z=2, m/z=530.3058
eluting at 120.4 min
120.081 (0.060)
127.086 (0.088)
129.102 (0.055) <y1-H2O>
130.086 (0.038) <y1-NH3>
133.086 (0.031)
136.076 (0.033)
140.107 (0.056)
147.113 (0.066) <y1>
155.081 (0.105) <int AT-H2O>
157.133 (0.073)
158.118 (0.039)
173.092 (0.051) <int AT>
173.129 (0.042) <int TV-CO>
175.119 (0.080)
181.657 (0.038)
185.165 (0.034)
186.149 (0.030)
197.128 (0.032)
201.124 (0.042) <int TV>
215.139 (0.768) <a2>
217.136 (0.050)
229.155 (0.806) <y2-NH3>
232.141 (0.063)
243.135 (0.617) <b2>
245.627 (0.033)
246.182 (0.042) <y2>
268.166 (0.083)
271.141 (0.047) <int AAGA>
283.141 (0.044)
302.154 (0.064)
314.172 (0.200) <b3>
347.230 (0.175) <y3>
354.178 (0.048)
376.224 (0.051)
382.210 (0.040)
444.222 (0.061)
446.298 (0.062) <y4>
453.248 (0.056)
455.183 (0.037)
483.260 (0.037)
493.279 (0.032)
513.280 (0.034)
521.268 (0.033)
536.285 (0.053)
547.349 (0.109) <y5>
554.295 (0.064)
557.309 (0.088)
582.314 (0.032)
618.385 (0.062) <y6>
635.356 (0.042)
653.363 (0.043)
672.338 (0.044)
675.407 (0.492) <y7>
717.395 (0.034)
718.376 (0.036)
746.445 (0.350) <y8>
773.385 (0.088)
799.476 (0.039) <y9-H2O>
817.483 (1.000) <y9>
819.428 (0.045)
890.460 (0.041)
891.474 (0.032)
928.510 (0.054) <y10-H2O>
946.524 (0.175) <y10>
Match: LEAAGATVTVK 99%
Modified residues: none
Elemental formula: C46H82N12O16
Explained intensity: 73%
Bonds covered: 10 of 10
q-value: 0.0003
Observed mass: 1058.597 Da

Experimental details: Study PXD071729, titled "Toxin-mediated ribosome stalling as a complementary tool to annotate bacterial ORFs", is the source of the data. The sample derives from Mycobacterium tuberculosis H37Rv. Protein digestion was performed with trypsin. Instrument: Orbitrap Eclipse.